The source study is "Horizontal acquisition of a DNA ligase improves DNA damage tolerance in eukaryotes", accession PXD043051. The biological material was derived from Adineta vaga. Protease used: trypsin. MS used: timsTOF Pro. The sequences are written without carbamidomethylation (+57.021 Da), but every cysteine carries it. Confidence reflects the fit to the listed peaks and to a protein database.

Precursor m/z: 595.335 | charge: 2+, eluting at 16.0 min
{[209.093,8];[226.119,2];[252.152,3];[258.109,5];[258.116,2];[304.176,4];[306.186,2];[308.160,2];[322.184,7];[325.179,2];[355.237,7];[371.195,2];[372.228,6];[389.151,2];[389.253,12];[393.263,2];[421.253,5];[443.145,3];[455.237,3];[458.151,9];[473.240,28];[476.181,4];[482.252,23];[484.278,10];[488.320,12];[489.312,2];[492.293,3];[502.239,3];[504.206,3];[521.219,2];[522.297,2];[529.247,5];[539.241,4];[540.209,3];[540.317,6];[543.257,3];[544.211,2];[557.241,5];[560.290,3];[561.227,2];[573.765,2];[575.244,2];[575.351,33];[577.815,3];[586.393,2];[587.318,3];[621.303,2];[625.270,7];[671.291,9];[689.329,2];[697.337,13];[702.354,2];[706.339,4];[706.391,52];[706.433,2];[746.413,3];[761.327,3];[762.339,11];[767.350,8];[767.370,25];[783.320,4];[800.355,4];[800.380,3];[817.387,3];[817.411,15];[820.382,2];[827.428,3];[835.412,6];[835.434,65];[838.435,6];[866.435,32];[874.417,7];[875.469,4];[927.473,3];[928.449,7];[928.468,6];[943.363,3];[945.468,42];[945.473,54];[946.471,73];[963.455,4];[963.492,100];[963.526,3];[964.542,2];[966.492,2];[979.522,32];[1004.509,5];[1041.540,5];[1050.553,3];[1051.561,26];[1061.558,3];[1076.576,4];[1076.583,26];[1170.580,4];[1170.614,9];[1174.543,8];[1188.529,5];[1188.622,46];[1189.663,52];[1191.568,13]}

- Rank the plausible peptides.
  LIQEMSVNKK (99%)

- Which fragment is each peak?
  [(389.25, "y3"), (488.32, "y4"), (575.35, "y5"), (706.39, "y6"), (835.43, "y7"), (963.49, "y8"), (482.25, "y8^2+"), (1076.58, "y9"), (355.24, "b3"), (484.28, "b4"), (702.35, "b6"), (372.23, "y3-NH3"), (945.47, "y8-H2O"), (946.47, "y8-NH3"), (473.24, "y8-H2O^2+"), (1189.66, "precursor"), (258.11, "int. QE"), (371.20, "int. IQE"), (389.15, "int. QEM"), (476.18, "int. QEMS")]

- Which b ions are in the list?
  b3, b4 and b6.

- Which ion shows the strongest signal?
  m/z 963.492 = y8; the last 8 residues (QEMSVNKK), charge 1+.